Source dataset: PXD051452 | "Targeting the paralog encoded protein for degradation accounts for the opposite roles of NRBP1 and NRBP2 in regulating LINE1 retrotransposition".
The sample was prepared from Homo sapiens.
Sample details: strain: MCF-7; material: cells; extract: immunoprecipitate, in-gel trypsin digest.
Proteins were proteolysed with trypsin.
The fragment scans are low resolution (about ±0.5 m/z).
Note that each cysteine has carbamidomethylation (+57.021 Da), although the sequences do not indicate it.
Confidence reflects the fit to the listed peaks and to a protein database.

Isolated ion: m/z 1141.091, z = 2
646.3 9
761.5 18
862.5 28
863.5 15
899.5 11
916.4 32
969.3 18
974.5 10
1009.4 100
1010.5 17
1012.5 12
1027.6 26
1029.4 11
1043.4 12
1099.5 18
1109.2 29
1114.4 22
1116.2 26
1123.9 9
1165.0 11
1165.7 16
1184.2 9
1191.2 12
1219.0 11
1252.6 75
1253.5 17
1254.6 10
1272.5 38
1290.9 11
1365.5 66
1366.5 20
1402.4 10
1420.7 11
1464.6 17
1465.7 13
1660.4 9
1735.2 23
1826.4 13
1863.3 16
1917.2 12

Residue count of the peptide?
It has 21 residues.

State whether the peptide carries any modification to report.
Yes, modified as follows: oxidation on M6.

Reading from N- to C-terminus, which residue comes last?
Lysine [K].

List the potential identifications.
NLVQSM(ox)QVLSGVFTDVEASLK, 99%

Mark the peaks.
646.3 [y6]; 761.5 [y7]; 862.5 [y8]; 863.5 [y8+i]; 899.5 [b8-NH3]; 916.4 [b8]; 1009.4 [y9]; 1010.5 [y9+i]; 1012.5 [b9-NH3]; 1027.6 [y19²⁺]; 1029.4 [b9]; 1099.5 [b10-NH3]; 1116.2 [b10]; 1165.7 [y11]; 1252.6 [y12]; 1253.5 [y12+i]; 1272.5 [b12]; 1365.5 [y13]; 1366.5 [y13+i]; 1464.6 [y14]; 1465.7 [y14+i]

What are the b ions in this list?
b8, b9, b10 and b12.

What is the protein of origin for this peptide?
Tyrosine-protein phosphatase non-receptor type 23 (PTPN23, Q9H3S7), residues 437 to 457.